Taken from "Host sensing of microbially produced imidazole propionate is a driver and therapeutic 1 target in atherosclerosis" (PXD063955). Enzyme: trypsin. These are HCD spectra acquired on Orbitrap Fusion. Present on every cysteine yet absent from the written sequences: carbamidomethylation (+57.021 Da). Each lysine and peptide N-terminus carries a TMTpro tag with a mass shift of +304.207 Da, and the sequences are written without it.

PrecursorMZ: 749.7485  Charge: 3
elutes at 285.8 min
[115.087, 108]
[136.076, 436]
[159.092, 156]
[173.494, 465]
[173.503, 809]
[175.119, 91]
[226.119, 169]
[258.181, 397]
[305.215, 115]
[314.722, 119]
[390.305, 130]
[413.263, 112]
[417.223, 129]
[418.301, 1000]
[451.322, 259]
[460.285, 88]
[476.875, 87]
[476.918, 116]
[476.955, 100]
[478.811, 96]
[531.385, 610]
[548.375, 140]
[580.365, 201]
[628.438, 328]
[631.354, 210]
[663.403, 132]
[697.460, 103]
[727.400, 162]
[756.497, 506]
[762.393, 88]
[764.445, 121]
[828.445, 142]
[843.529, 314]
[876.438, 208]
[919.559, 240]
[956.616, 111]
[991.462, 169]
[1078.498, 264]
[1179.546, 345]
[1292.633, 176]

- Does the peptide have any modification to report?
  Yes, namely oxidation on M11.

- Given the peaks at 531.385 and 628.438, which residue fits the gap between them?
  Peak-to-peak difference 97.053; matches proline (P), residue mass 97.053.

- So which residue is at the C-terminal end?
  It is lysine (K).

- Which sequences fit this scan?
  ILPQYLSNWTM[Oxidation]EK
Estimated confidence: 99%
Competing matches: -

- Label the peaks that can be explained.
  - imm(Y), 136.076
- imm(W), 159.092
- int(PQ), 226.119
- intact tag, 305.215
- a1, 390.305
- b1, 418.301
- y1, 451.322
- b2, 531.385
- y2, 580.365
- b3, 628.438
- y3-CH4SO, 663.403
- y3, 727.400
- b4, 756.497
- y4-CH4SO, 764.445
- y4, 828.445
- b5, 919.559
Likely co-fragmented peptide: IPLSQLLTSDNMTINQR, charge 3, m/z 750.08; its peaks: y1 175.119, y3 417.223, y5 631.354, y6 762.393, b5 843.529, y7 876.438, b6 956.616, y8 991.462, y9 1078.498, y10 1179.546, y11 1292.633